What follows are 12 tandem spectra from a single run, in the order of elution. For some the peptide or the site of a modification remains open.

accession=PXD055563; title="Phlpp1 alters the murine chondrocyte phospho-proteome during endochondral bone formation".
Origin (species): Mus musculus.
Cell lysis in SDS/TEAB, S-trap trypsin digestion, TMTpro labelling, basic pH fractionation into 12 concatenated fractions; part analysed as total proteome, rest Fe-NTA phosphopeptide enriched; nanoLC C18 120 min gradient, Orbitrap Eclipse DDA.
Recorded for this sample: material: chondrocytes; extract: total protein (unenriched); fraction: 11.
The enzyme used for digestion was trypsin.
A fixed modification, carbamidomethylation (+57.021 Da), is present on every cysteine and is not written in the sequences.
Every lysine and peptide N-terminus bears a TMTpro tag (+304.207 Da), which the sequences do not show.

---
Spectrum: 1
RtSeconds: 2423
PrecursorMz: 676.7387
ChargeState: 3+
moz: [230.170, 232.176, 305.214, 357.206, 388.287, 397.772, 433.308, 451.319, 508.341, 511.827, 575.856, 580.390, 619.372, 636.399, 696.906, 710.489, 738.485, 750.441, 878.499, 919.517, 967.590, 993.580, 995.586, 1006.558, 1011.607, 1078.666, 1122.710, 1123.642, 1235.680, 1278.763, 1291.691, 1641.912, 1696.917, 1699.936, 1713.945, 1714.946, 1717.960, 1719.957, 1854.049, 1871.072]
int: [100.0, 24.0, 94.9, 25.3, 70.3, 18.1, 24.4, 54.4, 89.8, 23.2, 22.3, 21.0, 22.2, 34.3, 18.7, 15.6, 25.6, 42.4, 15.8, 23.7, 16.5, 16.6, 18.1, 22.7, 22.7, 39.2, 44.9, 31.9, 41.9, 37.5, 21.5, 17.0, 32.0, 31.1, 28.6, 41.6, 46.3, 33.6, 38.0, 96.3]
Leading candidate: KGVEGAQNQGK - 99%
PTMs: only the fixed ones; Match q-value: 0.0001; Protein's organism: Mus musculus
Annotation: 305.214: tag ion | 397.772: b2^2 | 433.308: y1-H2O | 451.319: y1 | 508.341: y2 | 511.827: b4^2 | 575.856: b6^2 | 619.372: y3-NH3 | 636.399: y3 | 696.906: b8^2 | 750.441: y4 | 878.499: y5 | 1006.558: y7 | 1278.763: b7 | 1291.691: y10

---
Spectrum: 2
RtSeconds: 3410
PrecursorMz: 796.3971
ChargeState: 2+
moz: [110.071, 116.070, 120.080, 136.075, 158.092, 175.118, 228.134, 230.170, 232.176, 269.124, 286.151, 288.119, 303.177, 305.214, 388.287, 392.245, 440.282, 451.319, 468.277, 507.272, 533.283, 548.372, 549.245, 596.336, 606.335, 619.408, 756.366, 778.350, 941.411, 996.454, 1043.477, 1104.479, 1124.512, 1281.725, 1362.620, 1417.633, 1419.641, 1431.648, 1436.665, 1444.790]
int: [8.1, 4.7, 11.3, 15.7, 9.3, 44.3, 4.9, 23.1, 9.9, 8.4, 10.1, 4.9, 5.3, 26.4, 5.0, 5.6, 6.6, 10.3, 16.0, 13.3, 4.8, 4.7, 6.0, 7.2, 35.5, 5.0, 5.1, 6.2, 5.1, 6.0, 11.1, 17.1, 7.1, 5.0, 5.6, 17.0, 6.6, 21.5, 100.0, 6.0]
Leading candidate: YQCTEGFVQR - 99%
PTMs: only the fixed ones; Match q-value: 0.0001; Protein's organism: Mus musculus
Annotation: 120.080: imm(F) | 136.075: imm(Y) | 158.092: y1-NH3 | 175.118: y1 | 286.151: y2-NH3 | 288.119: internal-TEG | 303.177: y2 | 305.214: tag ion | 440.282: a1 | 468.277: b1 | 596.336: b2 | 606.335: y5 | 756.366: b3 | 996.454: y8 | 1043.477: b6 | 1124.512: y9
Likely interfering peptide: SDVNKEYYTQNMER/3 at m/z 795.74, with 507.272: b2 | 549.245: y4 | 778.350: y6 | 941.411: y7 | 1104.479: y8 | 1281.725: b6 | 1444.790: b7

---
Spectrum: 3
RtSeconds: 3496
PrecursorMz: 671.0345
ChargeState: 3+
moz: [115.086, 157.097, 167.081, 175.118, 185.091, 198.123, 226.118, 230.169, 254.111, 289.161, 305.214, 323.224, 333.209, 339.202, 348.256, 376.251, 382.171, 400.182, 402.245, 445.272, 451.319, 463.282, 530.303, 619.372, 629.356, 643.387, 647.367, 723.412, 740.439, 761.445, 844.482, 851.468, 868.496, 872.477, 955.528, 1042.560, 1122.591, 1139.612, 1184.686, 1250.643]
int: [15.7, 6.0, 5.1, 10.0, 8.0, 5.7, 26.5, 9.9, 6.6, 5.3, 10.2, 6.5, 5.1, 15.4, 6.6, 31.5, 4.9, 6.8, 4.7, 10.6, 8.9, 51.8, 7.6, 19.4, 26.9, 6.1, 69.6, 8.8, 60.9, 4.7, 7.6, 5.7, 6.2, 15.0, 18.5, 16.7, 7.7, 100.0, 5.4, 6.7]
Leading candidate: ASPSPQPSSQPLQINR - 99%
PTMs: only the fixed ones; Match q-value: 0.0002; Protein's organism: Mus musculus
Annotation: 157.097: internal-SP-CO | 167.081: internal-SP-H2O | 175.118: y1 | 185.091: internal-SP | 198.123: internal-PQ-CO | 226.118: internal-PQ | 289.161: y2 | 305.214: tag ion | 339.202: internal-QPL | 348.256: a1 | 376.251: b1 | 400.182: internal-QPSS | 402.245: y3 | 445.272: b2-H2O | 463.282: b2 | 530.303: y4 | 619.372: a4 | 629.356: b4-H2O | 643.387: y5 | 647.367: b4 | 723.412: y6-NH3 | 740.439: y6 | 844.482: a6 | 851.468: y7-NH3 | 868.496: y7 | 872.477: b6 | 955.528: y8 | 1042.560: y9 | 1122.591: y10-NH3 | 1139.612: y10 | 1250.643: y11-NH3

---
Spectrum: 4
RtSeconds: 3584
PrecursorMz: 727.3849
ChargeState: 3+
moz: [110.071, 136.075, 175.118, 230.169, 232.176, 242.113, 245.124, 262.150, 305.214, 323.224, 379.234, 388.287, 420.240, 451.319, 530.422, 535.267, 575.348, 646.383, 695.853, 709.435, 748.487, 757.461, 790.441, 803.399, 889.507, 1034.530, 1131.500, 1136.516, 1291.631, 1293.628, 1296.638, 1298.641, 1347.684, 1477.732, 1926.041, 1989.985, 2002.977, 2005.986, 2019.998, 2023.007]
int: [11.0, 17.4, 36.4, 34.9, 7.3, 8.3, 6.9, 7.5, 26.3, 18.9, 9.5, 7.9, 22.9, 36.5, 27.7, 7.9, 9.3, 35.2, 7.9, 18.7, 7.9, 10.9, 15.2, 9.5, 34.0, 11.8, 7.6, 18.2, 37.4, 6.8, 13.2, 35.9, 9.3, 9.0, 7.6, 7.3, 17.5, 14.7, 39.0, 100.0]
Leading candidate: GRWESQQDVSQTLVSR - 90%
PTMs: only the fixed ones; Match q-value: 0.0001; Protein's organism: Mus musculus
Annotation: 175.118: y1 | 245.124: y2-NH3 | 262.150: y2 | 305.214: tag ion | 575.348: y5 | 695.853: b9^2 | 790.441: y7 | 803.399: b11^2 | 889.507: y8 | 1291.631: b8 | 1347.684: y12 | 1477.732: b10

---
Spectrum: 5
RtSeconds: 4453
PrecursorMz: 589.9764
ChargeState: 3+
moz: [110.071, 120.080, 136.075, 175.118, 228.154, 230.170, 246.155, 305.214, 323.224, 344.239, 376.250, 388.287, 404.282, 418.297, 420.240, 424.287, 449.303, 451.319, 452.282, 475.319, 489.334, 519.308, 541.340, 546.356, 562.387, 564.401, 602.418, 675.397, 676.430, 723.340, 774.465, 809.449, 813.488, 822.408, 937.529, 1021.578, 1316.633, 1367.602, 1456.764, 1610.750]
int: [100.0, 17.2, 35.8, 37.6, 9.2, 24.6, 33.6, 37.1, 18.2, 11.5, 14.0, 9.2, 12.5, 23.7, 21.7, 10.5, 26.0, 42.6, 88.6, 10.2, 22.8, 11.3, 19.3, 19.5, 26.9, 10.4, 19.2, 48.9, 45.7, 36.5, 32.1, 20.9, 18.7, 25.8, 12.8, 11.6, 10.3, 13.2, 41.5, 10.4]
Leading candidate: FPPYHVGQTFDR - 90%
PTMs: only the fixed ones; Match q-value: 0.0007; Protein's organism: Mus musculus
Annotation: 110.071: imm(H) | 120.080: imm(F) | 136.075: imm(Y) | 175.118: y1 | 305.214: tag ion | 424.287: a1 | 452.282: b1 | 723.340: y6 | 809.449: b4 | 822.408: y7 | 1316.633: y11

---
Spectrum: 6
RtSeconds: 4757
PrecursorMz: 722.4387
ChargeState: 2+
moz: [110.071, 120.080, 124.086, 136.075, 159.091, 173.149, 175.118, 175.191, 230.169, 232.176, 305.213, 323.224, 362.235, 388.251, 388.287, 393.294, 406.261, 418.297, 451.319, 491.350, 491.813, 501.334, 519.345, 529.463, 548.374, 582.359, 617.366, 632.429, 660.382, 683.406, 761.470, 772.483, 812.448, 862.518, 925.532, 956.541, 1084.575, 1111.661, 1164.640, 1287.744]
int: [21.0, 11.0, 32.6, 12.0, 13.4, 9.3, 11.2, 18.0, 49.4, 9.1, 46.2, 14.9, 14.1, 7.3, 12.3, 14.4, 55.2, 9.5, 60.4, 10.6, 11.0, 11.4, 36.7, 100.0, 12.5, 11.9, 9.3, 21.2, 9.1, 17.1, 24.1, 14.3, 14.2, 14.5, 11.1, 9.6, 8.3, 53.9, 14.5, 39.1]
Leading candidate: TIIETMK - 99%
PTMs: only the fixed ones; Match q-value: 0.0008; Protein's organism: Mus musculus
Annotation: 305.213: tag ion | 406.261: b1 | 451.319: y1 | 491.350: a2 | 501.334: b2-H2O | 519.345: b2 | 582.359: y2 | 632.429: b3 | 683.406: y3 | 761.470: b4 | 812.448: y4 | 862.518: b5 | 925.532: y5

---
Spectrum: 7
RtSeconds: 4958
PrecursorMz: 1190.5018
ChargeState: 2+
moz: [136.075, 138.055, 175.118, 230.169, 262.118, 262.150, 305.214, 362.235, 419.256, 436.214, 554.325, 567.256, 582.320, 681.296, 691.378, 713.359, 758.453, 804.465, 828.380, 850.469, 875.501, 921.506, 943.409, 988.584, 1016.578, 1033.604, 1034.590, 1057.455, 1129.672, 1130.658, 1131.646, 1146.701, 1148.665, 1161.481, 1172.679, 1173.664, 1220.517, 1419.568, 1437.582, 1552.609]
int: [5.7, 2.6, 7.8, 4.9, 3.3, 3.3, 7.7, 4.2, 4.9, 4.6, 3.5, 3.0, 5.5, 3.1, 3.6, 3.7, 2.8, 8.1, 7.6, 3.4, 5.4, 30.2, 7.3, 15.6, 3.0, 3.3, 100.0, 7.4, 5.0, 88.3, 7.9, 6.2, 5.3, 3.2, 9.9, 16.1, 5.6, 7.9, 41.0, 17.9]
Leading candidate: GGYMDDGGYSMNFNMSSSR - 99%
PTMs: only the fixed ones; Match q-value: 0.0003
Annotation: 136.075: imm(Y) | 175.118: y1 | 262.150: y2 | 305.214: tag ion | 362.235: b1 | 419.256: b2 | 436.214: y4 | 554.325: a3 | 567.256: y5 | 582.320: b3 | 681.296: y6 | 713.359: b4 | 828.380: b5 | 943.409: b6 | 1057.455: b8 | 1220.517: b9 | 1419.568: y13-H2O | 1437.582: y13

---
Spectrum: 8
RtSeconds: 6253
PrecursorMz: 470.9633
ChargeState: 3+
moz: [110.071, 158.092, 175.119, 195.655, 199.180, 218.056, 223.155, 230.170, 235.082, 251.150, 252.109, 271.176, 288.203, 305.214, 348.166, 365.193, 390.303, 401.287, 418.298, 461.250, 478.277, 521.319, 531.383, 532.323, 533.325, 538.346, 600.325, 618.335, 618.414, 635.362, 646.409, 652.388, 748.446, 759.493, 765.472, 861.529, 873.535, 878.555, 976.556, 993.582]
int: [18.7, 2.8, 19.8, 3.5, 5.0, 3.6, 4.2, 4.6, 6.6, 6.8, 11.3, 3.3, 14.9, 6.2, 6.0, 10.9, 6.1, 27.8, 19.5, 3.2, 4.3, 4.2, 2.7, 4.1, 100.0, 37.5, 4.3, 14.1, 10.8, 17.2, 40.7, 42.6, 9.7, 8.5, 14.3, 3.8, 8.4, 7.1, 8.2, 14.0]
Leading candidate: IDLLNHLIR - 99%
PTMs: only the fixed ones; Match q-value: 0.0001; Protein's organism: Mus musculus
Annotation: 110.071: imm(H) | 158.092: y1-NH3 | 175.119: y1 | 223.155: internal-HL-CO | 251.150: internal-HL | 252.109: internal-NH | 271.176: y2-NH3 | 288.203: y2 | 305.214: tag ion | 365.193: internal-LNH | 390.303: a1 | 401.287: y3 | 418.298: b1 | 478.277: internal-LLNH | 521.319: y4-NH3 | 533.325: b2 | 538.346: y4 | 618.414: a3 | 635.362: y5-NH3 | 646.409: b3 | 652.388: y5 | 748.446: y6-NH3 | 759.493: b4 | 765.472: y6 | 861.529: y7-NH3 | 873.535: b5 | 878.555: y7 | 976.556: y8-NH3 | 993.582: y8

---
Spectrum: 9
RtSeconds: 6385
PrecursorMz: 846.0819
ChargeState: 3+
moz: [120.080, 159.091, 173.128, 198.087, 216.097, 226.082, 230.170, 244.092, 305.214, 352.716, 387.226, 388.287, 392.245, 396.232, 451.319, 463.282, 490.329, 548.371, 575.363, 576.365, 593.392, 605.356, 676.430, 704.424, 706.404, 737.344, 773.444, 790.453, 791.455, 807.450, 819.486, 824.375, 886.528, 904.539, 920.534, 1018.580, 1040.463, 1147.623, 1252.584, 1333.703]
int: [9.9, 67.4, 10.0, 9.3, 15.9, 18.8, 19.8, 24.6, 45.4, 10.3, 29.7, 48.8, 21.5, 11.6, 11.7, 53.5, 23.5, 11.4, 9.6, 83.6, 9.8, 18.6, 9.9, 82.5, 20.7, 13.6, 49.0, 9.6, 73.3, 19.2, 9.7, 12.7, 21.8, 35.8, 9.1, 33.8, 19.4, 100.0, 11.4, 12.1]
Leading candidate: GEMDSFSLISDSAYVAQNAAR - 60%
Annotation: 120.080: imm(F) | 305.214: tag ion | 463.282: a2 | 737.344: b4 | 824.375: b5 | 1040.463: b7-H2O | 1252.584: y12

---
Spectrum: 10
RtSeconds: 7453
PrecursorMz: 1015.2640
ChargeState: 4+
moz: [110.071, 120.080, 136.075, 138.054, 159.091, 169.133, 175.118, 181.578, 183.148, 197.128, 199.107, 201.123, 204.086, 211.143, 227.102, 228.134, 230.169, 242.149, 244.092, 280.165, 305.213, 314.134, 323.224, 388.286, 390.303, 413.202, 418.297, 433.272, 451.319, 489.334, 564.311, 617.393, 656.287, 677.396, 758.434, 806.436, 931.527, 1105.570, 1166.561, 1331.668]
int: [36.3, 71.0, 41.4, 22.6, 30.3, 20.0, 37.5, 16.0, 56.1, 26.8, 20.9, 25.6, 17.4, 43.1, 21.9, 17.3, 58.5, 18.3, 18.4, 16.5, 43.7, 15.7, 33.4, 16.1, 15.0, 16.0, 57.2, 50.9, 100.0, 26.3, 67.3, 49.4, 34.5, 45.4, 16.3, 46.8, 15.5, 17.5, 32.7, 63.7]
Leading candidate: QMLESSGEPLPLSDQDVEPVLSAPESLQNLFNNR - 60%
Annotation: 120.080: imm(F) | 175.118: y1 | 305.213: tag ion | 314.134: internal-PES | 413.202: internal-PLSD | 433.272: b1 | 564.311: b2 | 656.287: internal-PLSDQD | 677.396: b3 | 806.436: b4 | 1105.570: y9 | 1166.561: b8 | 1331.668: y11

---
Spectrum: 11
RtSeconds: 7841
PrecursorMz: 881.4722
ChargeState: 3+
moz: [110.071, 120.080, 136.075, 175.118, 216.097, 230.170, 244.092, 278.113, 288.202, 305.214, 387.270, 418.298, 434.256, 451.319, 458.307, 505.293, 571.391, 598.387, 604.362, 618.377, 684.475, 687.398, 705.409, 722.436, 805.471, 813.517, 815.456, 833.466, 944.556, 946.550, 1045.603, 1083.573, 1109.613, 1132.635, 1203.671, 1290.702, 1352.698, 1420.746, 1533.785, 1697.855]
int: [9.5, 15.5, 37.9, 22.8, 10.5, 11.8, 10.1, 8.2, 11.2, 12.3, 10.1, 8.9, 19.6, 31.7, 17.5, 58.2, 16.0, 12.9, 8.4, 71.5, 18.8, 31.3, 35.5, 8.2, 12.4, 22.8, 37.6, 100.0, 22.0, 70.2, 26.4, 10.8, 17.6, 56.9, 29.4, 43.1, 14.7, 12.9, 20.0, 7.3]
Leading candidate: EALSQLYNESASTMEILAVLR - 99%
PTMs: only the fixed ones; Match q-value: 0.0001; Protein's organism: Mus musculus
Annotation: 136.075: imm(Y) | 175.118: y1 | 216.097: internal-SQ | 244.092: internal-NE | 278.113: internal-YN | 288.202: y2 | 305.214: tag ion | 387.270: y3 | 434.256: b1 | 458.307: y4 | 505.293: b2 | 571.391: y5 | 618.377: b3 | 684.475: y6 | 687.398: b4-H2O | 705.409: b4 | 805.471: a5 | 813.517: y7 | 815.456: b5-H2O | 833.466: b5 | 944.556: y8 | 946.550: b6 | 1045.603: y9 | 1109.613: b7 | 1132.635: y10 | 1203.671: y11 | 1290.702: y12 | 1352.698: b9 | 1533.785: y14

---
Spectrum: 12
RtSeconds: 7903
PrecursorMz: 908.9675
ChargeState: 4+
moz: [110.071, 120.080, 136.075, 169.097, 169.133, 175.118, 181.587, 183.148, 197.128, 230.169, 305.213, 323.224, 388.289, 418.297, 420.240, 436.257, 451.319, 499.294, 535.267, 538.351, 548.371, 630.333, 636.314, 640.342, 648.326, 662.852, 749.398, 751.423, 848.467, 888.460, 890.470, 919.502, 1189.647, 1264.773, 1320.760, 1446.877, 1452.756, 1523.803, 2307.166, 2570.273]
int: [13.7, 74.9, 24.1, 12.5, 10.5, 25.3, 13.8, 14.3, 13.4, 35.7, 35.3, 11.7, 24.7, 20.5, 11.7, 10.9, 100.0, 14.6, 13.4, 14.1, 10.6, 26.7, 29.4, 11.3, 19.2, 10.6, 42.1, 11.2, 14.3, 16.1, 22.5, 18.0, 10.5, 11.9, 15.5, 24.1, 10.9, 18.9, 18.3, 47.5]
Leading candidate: DNNPVVM(+15.99)LENELMYGVAFELPAEAQSK - 45%; or DNNPVVMLENELM(+15.99)YGVAFELPAEAQSK - 10%
Same sequence; the site is what is uncertain.
Annotation for the first candidate: 120.080: imm(F) | 136.075: imm(Y) | 305.213: tag ion | 420.240: b1 | 451.319: y1 | 538.351: y2 | 630.333: y9-NH3^2 | 648.326: b3 | 848.467: y5-H2O | 919.502: y6-H2O